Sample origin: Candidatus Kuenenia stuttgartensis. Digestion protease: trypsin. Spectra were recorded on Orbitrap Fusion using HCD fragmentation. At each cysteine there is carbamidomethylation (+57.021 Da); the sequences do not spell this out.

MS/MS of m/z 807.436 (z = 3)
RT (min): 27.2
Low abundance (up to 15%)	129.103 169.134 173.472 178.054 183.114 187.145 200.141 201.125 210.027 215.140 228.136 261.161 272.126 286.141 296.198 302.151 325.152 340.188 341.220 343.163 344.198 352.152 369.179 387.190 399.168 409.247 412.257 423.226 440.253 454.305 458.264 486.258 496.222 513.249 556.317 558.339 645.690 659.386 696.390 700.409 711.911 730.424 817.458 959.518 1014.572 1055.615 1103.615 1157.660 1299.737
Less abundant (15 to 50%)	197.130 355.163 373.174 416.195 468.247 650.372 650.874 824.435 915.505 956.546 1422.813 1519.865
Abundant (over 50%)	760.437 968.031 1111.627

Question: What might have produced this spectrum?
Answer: {"GDVTLPGFNPPTIPVGGAATGTRPK": "99%"}

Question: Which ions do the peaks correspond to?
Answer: y5 558.339; y6 659.386; y7 730.424; y10 915.505; y11 1014.572; y12 1111.627; y12++ 556.317; y15 1422.813; y15++ 711.911; y16 1519.865; y16++ 760.437; y17++ 817.458; y20++ 968.031; b3 272.126; b4 373.174; b5 486.258; y1-H2O 129.103; y20-NH3++ 959.518; b4-H2O 355.163; b5-H2O 468.247; a5 458.264; int PV-CO 169.134; int VT-H2O 183.114; int TL-CO 187.145; int PV 197.130; int VT 201.125; int TL 215.140; int PGF 302.151; int PPTI 409.247; int PGFN 416.195; int PGFNP 513.249

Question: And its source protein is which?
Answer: Putative outer membrane protein (OMP) (KSMBR1_1628, Q1PZX1, Kuenenia stuttgartiensis), residues 138 to 162 (shared; other genes: 1).